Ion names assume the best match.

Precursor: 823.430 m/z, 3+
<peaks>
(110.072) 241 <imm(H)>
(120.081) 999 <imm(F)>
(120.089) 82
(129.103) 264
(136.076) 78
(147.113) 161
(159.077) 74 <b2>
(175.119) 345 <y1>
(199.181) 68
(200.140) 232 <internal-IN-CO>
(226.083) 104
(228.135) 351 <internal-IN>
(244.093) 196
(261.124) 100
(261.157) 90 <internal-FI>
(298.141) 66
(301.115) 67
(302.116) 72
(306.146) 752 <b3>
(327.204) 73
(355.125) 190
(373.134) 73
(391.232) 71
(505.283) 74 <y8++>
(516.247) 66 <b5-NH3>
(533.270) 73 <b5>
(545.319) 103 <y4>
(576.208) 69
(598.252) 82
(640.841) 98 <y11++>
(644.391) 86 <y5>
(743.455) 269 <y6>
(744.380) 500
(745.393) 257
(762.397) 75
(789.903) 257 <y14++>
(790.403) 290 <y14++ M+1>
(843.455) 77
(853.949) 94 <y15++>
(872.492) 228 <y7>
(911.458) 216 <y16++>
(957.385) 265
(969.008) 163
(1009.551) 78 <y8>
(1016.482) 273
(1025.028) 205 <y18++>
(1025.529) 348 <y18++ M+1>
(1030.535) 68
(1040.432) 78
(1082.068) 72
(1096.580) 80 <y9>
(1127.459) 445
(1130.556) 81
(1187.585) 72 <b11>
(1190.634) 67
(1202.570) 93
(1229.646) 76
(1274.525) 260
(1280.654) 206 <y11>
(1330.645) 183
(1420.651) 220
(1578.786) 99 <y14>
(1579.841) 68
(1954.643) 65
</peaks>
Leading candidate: TGFINLDKPSNPSSHEVVAWIR at M+1
Match confidence: good
Formula: C111H171N31O33
Protein: H/ACA ribonucleoprotein complex subunit DKC1 (DKC1, O60832)
Species: Homo sapiens
Neutral mass: 2467.268 Da (M+1 peak)
Order not shown by the fragments: T1-G2, P9-N11, P12-S13, A19-I21

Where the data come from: Sample from Homo sapiens. The proteins were cleaved with trypsin. For these spectra the fragmentation method was HCD.